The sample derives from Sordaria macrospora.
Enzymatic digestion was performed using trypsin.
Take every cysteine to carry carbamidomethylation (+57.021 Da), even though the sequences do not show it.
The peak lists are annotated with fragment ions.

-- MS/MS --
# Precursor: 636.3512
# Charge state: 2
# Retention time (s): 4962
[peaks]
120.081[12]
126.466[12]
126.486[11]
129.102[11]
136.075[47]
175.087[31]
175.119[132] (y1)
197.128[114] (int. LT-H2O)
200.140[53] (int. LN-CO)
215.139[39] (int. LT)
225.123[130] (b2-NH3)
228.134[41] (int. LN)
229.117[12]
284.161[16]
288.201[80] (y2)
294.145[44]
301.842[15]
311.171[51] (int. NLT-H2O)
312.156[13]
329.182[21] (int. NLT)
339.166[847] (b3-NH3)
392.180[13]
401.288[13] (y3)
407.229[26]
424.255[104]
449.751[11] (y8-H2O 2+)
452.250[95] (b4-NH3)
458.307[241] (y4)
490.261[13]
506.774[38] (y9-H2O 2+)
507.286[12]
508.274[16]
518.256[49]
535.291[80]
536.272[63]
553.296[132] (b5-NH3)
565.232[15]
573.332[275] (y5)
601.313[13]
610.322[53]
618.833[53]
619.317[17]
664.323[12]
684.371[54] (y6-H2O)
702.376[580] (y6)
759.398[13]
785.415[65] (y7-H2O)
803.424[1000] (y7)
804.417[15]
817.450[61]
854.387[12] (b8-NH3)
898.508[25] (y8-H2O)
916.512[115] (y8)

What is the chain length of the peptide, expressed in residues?
11 residues long.

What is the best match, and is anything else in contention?
QLNLTEDGLLR
Assignment confidence: high, 99%
Other possibilities: none

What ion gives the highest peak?
m/z 803.424 is labelled y7, which refers to the last 7 residues (TEDGLLR), charge 1+.